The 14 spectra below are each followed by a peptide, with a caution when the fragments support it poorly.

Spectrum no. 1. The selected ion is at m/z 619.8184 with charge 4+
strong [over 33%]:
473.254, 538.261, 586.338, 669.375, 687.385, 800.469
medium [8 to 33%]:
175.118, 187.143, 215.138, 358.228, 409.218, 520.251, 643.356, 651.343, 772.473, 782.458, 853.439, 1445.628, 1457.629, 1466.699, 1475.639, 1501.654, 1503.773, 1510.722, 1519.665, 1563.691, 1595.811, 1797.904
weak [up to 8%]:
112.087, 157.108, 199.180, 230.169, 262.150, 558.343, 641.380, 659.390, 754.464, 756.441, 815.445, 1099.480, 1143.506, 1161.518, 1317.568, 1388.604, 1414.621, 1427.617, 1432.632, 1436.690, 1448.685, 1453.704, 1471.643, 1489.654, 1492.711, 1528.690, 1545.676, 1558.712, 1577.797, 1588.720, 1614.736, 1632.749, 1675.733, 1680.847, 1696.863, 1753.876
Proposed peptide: [TMT6plex]-QDLTLISAAESGGITTLEFSR with a potassium ion in place of a proton (+37.956 Da); the site is not settled
Confidence: probable
Protein's organism: Nematostella vectensis
Peak identities:
112.087 → imm(R-NH3)
157.108 → y1-H2O
175.118 → y1
187.143 → int. LT-CO
215.138 → int. LT
230.169 → whole tag
262.150 → y2
358.228 → b1
409.218 → y3
473.254 → b2
520.251 → y4-H2O
538.261 → y4
558.343 → a3
586.338 → b3
651.343 → y5
659.390 → a4
669.375 → b4-H2O
687.385 → b4
772.473 → a5
782.458 → b5-H2O
800.469 → b5
853.439 → y7
1317.568 → y12-NH3
1388.604 → y13-NH3
1436.690 → b12-NH3
1453.704 → b12
1492.711 → b13-H2O
1510.722 → b13
1545.676 → y15-H2O
1563.691 → y15

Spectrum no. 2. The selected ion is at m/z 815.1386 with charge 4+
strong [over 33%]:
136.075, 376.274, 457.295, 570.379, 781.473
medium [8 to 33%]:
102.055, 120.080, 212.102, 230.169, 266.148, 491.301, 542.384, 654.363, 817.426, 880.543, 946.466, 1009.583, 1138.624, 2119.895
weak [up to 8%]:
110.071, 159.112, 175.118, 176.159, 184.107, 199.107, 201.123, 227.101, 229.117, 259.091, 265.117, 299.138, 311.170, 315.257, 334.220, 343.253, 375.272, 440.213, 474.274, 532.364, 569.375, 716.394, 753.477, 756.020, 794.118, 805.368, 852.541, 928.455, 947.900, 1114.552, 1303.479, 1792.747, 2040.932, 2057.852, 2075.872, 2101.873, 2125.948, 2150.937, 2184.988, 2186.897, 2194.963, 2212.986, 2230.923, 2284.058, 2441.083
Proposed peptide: [TMT6plex]-LNLPNVEEPETLYEC[Carbamidomethyl]GSVEYYDK[TMT6plex] and a potassium ion in place of a proton (+37.956 Da), position not fixed by the fragments
Confidence: probable
Protein's organism: Nematostella vectensis
Peak identities:
102.055 → imm(E)
136.075 → imm(Y)
184.107 → int. PN-CO
199.107 → int. EP-CO
201.123 → int. VE-CO
212.102 → int. PN
227.101 → int. EP
229.117 → int. VE
230.169 → whole tag
259.091 → int. EE
311.170 → int. PNV
315.257 → a1
343.253 → b1
376.274 → y1
440.213 → int. PNVE
457.295 → b2
474.274 → y2-NH3
491.301 → y2
542.384 → a3
570.379 → b3
654.363 → y3
753.477 → a5
781.473 → b5
817.426 → y4
852.541 → a6
880.543 → b6
928.455 → y5-H2O
946.466 → y5
1009.583 → b7
1114.552 → y7-H2O
1138.624 → b8
1792.747 → y12
2119.895 → y15
2125.948 → b16
2184.988 → a17
2212.986 → b17
2230.923 → y16-H2O
2441.083 → b19

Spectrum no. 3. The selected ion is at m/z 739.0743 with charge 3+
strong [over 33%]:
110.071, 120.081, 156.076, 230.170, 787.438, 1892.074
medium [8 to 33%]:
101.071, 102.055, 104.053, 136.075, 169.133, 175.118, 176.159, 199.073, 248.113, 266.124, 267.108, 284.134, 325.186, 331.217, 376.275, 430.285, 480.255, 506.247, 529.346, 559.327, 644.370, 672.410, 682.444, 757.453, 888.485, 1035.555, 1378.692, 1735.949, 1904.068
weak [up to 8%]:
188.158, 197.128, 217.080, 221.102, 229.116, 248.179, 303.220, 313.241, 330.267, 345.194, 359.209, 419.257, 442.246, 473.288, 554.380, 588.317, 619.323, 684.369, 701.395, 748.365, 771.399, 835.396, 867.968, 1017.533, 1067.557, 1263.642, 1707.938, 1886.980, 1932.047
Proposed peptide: [TMT6plex]-TVELDTFLDDK[TMT6plex]PVQH
Confidence: secure
Formula: C94[13C]8H161N21[15N]2O31
Protein's organism: Nematostella vectensis
Peak identities:
101.071 → imm(Q)
102.055 → imm(E)
110.071 → imm(H)
120.081 → imm(F)
156.076 → y1
169.133 → int. PV-CO
197.128 → int. PV
199.073 → int. DT-H2O
217.080 → int. DT
229.116 → int. VE
230.170 → whole tag
266.124 → y2-H2O
267.108 → y2-NH3
284.134 → y2
303.220 → a1
325.186 → int. PVQ
331.217 → b1
419.257 → y5^2
430.285 → b2
473.288 → int. DK[TMT6plex]
480.255 → y4
559.327 → b3
588.317 → int. DDK[TMT6plex]
672.410 → b4
682.444 → int. K[TMT6plex]PVQ
787.438 → b5
888.485 → b6
1017.533 → b7-H2O
1035.555 → b7
1067.557 → y7
1378.692 → b10
1735.949 → b11

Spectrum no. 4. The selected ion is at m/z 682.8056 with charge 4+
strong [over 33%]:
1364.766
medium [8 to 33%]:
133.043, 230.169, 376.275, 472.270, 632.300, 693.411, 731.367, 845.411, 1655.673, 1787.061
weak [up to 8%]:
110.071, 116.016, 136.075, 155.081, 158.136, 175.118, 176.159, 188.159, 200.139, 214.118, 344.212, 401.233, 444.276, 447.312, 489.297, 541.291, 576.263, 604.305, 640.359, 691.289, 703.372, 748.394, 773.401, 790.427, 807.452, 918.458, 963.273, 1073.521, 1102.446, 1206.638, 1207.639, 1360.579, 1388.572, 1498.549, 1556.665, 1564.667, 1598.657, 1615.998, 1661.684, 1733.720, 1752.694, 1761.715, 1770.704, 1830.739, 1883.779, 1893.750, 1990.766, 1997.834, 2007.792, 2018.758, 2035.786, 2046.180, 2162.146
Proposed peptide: none found

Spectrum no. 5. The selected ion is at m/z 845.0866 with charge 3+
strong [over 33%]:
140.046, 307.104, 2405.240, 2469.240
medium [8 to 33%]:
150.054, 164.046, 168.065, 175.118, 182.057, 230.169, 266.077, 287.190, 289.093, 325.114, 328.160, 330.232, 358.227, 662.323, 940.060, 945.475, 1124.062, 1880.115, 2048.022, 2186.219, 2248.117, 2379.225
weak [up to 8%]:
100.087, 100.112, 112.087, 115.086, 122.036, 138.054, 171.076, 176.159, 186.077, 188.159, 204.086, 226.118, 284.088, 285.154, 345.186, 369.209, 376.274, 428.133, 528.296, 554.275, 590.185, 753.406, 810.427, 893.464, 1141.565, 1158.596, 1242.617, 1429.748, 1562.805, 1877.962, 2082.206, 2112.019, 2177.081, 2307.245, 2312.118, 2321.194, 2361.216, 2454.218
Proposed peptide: [TMT6plex]-GAP[Oxidation]GPQGM[Oxidation]M[Oxidation]GLTGRP[Oxidation]GLP[Oxidation]GFP[Oxidation]GR
Confidence: uncertain
Peak identities:
112.087 → imm(R-NH3)
175.118 → y1
230.169 → whole tag
287.190 → b1
328.160 → y3-NH3
330.232 → a2
345.186 → y3
358.227 → b2
528.296 → b4
662.323 → y6
753.406 → b6
810.427 → b7
893.464 → b8-CH4SO
945.475 → y9
1141.565 → y11-NH3
1158.596 → y11
1242.617 → y12-NH3
1429.748 → y14
2112.019 → y21-CH4SO

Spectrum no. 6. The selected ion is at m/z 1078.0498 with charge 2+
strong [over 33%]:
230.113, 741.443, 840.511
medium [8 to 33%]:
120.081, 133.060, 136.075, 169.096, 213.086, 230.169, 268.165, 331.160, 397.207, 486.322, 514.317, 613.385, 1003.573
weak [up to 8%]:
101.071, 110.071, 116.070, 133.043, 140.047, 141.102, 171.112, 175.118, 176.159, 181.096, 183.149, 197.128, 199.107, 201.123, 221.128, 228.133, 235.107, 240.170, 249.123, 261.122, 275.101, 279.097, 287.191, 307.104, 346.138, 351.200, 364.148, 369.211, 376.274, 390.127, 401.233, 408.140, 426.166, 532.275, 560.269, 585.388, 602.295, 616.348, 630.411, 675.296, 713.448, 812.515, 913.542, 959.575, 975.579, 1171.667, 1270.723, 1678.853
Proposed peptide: [TMT6plex]-GNIVQVYPAVEYDFTPN
Confidence: secure
Formula: C97[13C]4H148N21[15N]O30
Protein's organism: Nematostella vectensis
Peak identities:
101.071 → imm(Q)
120.081 → imm(F)
133.060 → y1
136.075 → imm(Y)
141.102 → int. PA-CO
169.096 → int. PA
171.112 → int. AV
181.096 → int. TP-H2O
199.107 → int. TP
213.086 → y2-NH3
221.128 → int. FT-CO
228.133 → int. NI
230.113 → y2
230.169 → whole tag
249.123 → int. FT
261.122 → int. YP
268.165 → int. PAV
279.097 → int. YD
287.191 → b1
331.160 → y3
346.138 → int. DFT-H2O
364.148 → int. DFT
390.127 → int. EYD-H2O
397.207 → int. PAVE
401.233 → b2
408.140 → int. EYD
426.166 → int. YDF
486.322 → a3
514.317 → b3
560.269 → int. PAVEY
585.388 → a4
613.385 → b4
675.296 → int. PAVEYD
713.448 → a5
741.443 → b5
812.515 → a6
840.511 → b6
975.579 → a7
1003.573 → b7
1171.667 → b9
1270.723 → b10

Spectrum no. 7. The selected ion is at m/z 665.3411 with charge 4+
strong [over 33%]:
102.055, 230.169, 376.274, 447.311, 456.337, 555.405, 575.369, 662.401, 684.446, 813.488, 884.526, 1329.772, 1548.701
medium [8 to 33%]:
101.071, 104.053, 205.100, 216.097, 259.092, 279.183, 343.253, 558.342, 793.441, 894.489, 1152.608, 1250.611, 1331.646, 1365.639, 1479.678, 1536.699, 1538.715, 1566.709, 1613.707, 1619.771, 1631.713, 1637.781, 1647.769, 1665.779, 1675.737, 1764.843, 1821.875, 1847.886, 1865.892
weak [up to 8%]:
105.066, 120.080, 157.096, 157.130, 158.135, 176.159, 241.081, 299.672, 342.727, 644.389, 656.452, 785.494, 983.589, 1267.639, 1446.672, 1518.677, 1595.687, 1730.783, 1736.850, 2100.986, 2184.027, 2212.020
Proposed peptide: [TMT6plex]-LLVEEAVNDDNSVVTMSQAK[TMT6plex] + a potassium ion in place of a proton (+37.956 Da) (site open)
Confidence: probable
Protein's organism: Nematostella vectensis
Peak identities:
101.071 → imm(Q)
102.055 → imm(E)
104.053 → imm(M)
216.097 → int. SQ
230.169 → whole tag
241.081 → int. EE-H2O
259.092 → int. EE
343.253 → b1
376.274 → y1
447.311 → y2
456.337 → b2
555.405 → b3
558.342 → y3-NH3
575.369 → y3
644.389 → y4-H2O
656.452 → a4
662.401 → y4
684.446 → b4
785.494 → a5
793.441 → y5
813.488 → b5
884.526 → b6
894.489 → y6
983.589 → b7
1365.639 → b10
1446.672 → y11
1479.678 → b11
1538.715 → a12
1548.701 → b12-H2O
1566.709 → b12
1637.781 → a13
1647.769 → b13-H2O
1665.779 → b13
1675.737 → y13
1736.850 → a14
1764.843 → b14
1847.886 → b15-H2O
1865.892 → b15
2184.027 → a18
2212.020 → b18

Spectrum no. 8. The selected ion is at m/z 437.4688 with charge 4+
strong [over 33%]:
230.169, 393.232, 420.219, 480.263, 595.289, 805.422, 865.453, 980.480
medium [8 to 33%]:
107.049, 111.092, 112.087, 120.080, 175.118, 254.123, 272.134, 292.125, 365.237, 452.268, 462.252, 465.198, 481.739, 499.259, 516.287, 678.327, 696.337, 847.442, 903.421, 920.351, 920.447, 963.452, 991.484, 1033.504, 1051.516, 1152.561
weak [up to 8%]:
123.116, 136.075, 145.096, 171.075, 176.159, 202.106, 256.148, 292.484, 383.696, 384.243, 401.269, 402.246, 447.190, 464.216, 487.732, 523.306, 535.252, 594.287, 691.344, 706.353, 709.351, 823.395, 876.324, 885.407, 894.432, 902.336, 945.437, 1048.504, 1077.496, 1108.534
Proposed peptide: [TMT6plex]-YSDTADVVLNLNR with a calcium ion in place of two protons (+37.947 Da) (unlocalised)
Confidence: probable
Protein's organism: Nematostella vectensis
Peak identities:
112.087 → imm(R-NH3)
136.075 → imm(Y)
175.118 → y1
230.169 → whole tag
272.134 → y2-NH3
365.237 → a1
393.232 → b1
402.246 → y3
452.268 → a2
462.252 → b2-H2O
465.198 → int. D[Cation:Ca]VVL
480.263 → b2
481.739 → y8-H2O^2
499.259 → y4-NH3
516.287 → y4
595.289 → b3
678.327 → b4-H2O
696.337 → b4
902.336 → b6-H2O
920.351 → b6
963.452 → y8-NH3
980.480 → y8
1033.504 → y9-H2O
1051.516 → y9
1152.561 → y10

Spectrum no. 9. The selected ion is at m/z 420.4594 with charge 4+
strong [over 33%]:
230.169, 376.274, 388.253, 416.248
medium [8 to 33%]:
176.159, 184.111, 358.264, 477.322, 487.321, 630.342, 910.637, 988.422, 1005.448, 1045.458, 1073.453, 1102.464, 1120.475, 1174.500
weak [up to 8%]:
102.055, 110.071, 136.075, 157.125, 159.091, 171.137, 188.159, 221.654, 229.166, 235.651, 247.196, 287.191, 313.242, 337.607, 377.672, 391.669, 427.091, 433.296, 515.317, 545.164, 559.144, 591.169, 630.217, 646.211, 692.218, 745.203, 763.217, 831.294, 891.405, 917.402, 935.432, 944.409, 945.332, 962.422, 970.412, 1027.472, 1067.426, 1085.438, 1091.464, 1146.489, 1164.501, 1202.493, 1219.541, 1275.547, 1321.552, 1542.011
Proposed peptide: no confident match

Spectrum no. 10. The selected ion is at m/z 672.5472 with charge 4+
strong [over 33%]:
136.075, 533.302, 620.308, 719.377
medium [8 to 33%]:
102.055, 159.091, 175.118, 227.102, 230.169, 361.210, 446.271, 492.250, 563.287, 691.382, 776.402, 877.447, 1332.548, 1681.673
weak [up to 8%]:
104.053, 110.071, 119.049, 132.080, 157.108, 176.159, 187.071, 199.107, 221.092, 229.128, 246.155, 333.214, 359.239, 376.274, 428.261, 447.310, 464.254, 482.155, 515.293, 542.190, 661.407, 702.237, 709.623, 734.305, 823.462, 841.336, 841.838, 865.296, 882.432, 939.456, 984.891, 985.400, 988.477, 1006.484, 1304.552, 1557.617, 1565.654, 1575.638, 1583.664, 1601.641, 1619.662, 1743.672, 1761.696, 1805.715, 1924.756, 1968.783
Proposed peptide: [TMT6plex]-MMAGVYGEPEYADETGWSSLAR and a calcium ion in place of two protons (+37.947 Da), position not fixed by the fragments
Confidence: probable
Protein's organism: Nematostella vectensis
Peak identities:
102.055 → imm(E)
104.053 → imm(M)
136.075 → imm(Y)
157.108 → y1-H2O
159.091 → imm(W)
175.118 → y1
187.071 → int. GE
199.107 → int. EP-CO
221.092 → int. YG
227.102 → int. EP
229.128 → y2-NH3
230.169 → whole tag
246.155 → y2
333.214 → a1
359.239 → y3
361.210 → b1
428.261 → y4-H2O
446.271 → y4
464.254 → a2
492.250 → b2
515.293 → y5-H2O
533.302 → y5
563.287 → b3
620.308 → b4
691.382 → a5
719.377 → b5
776.402 → y7
877.447 → y8
882.432 → b6
939.456 → b7
984.891 → y17^2
985.400 → y17^2 M+1
988.477 → y9-H2O
1006.484 → y9
1304.552 → a10
1332.548 → b10
1601.641 → y14-H2O
1619.662 → y14
1681.673 → b13
1805.715 → y16
1968.783 → b16

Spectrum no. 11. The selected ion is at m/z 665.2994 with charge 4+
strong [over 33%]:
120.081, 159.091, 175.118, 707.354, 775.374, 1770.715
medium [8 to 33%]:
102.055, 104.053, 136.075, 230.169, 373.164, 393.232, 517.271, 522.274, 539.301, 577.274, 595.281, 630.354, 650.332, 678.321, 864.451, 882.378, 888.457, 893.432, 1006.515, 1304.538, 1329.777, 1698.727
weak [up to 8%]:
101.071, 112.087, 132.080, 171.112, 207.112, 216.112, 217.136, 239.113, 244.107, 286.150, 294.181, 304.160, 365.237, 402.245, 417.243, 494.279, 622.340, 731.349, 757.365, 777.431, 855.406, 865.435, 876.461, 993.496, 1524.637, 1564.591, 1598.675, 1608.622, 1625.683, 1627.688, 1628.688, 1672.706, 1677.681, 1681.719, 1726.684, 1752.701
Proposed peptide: [TMT6plex]-YEQGWLMEYTSDLPTC[Carbamidomethyl]IER, carrying a calcium ion in place of two protons (+37.947 Da) at an undetermined site
Confidence: probable
Protein's organism: Nematostella vectensis
Peak identities:
101.071 → imm(Q)
102.055 → imm(E)
104.053 → imm(M)
112.087 → imm(R-NH3)
136.075 → imm(Y)
159.091 → imm(W)
175.118 → y1
216.112 → int. GW-CO
230.169 → whole tag
244.107 → int. GW
286.150 → y2-H2O
304.160 → y2
365.237 → a1
393.232 → b1
417.243 → y3
494.279 → a2
522.274 → b2
577.274 → y4
622.340 → a3
650.332 → b3
678.321 → y5
707.354 → b4
757.365 → y6-H2O
775.374 → y6
865.435 → a5
888.457 → y7
893.432 → b5
1006.515 → b6
1752.701 → b12-H2O
1770.715 → b12

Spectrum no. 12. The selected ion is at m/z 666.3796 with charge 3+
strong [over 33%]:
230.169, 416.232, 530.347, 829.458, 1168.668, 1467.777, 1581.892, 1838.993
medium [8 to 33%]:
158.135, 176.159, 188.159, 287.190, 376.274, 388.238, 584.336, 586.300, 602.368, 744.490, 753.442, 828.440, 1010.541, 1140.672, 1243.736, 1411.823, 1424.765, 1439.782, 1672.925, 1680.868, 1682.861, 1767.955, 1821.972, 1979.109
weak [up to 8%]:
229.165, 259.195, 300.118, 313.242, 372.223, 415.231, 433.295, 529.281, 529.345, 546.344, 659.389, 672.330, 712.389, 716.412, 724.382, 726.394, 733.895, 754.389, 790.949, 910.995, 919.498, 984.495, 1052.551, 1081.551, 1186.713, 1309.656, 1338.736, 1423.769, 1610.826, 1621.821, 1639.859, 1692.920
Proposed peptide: [TMT6plex]-GEP[Oxidation]GPAGK[TMT6plex]P[Oxidation]GEPGK[TMT6plex]
Confidence: probable
Formula: C79[13C]12H148N19[15N]3O27
Protein's organism: Nematostella vectensis
Peak identities:
230.169 → whole tag
259.195 → a1
287.190 → b1
300.118 → int. EP[Oxidation]G
376.274 → y1
388.238 → a2
415.231 → y6^2
416.232 → b2
433.295 → y2
529.281 → b3
530.347 → y3
586.300 → b4
659.389 → y4
716.412 → y5
726.394 → a6
753.442 → int. P[Oxidation]GPAGK[TMT6plex]
754.389 → b6
829.458 → y6
1140.672 → a8
1168.668 → b8
1186.713 → y7
1243.736 → y8
1338.736 → b10
1411.823 → y10
1439.782 → a11
1467.777 → b11
1581.892 → y12
1692.920 → y13-H2O

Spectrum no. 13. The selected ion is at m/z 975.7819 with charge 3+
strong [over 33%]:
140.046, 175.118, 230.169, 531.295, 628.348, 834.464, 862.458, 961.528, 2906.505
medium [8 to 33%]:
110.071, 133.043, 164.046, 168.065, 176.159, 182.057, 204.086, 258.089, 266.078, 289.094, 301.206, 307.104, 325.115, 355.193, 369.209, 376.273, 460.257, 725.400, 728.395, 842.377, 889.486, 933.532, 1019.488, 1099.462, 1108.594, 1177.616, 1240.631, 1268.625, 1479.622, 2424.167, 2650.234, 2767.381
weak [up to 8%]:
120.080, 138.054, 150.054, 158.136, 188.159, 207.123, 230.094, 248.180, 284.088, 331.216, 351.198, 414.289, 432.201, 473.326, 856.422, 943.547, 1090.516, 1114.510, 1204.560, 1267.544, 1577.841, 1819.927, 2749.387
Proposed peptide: [TMT6plex]-TEAPPHVFC[Carbamidomethyl]IC[Carbamidomethyl]DNAYQNM[Oxidation]LQ[Deamidated]DR
Confidence: uncertain
Alternatives: [TMT6plex]-TEAPPHVFC[Carbamidomethyl]IC[Carbamidomethyl]DNAYQNM[Oxidation]LQDR selected as M+1 [uncertain]
Peak identities, assuming the first:
110.071 → imm(H)
120.080 → imm(F)
133.043 → imm(C(cam))
175.118 → y1
230.169 → whole tag
331.216 → b1
460.257 → b2
531.295 → b3
628.348 → b4
725.400 → b5
834.464 → a6
862.458 → b6
933.532 → a7
961.528 → b7
1108.594 → b8
1240.631 → a9
1268.625 → b9

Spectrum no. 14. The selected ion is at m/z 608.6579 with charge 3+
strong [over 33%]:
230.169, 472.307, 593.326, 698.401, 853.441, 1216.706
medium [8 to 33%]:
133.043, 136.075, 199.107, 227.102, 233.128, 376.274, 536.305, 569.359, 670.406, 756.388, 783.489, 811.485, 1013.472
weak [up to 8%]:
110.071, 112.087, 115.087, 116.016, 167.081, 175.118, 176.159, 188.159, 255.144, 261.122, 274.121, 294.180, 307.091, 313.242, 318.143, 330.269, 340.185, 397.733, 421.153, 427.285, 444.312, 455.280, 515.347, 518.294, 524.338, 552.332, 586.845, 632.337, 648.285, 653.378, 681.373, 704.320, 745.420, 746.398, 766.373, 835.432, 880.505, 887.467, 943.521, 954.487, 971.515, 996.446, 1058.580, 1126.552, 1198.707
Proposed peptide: K[TMT6plex]NPELC[Carbamidomethyl]PYGC[Carbamidomethyl]K[TMT6plex]
Confidence: uncertain
Alternatives: [TMT6plex]-KNPELC[Carbamidomethyl]PYGC[Carbamidomethyl]K[TMT6plex] [uncertain]
Protein's organism: Nematostella vectensis
Peak identities, assuming the first:
133.043 → imm(C(cam))
136.075 → imm(Y)
199.107 → int. PE-CO
227.102 → int. PE
230.169 → whole tag
233.128 → int. PY-CO
261.122 → int. PY
274.121 → int. LC[Carbamidomethyl]
318.143 → int. PYG
330.269 → a1
340.185 → int. PEL
376.274 → y1
397.733 → b5-NH3^2
421.153 → int. C[Carbamidomethyl]PY
444.312 → a2
455.280 → b2-NH3
472.307 → b2
518.294 → y2-H2O
536.305 → y2
552.332 → b3-NH3
569.359 → b3
593.326 → y3
670.406 → a4
681.373 → b4-NH3
698.401 → b4
756.388 → y4
783.489 → a5
811.485 → b5
853.441 → y5
943.521 → a6
954.487 → b6-NH3
971.515 → b6
996.446 → y6-NH3
1013.472 → y6
1126.552 → y7

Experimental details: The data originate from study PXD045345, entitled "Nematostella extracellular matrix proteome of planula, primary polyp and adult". Material from Nematostella vectensis was analysed. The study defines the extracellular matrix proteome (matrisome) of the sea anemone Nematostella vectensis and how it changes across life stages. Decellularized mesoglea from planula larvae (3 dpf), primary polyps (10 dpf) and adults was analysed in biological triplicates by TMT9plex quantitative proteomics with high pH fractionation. Digestion enzyme: trypsin. Instrument = Q Exactive.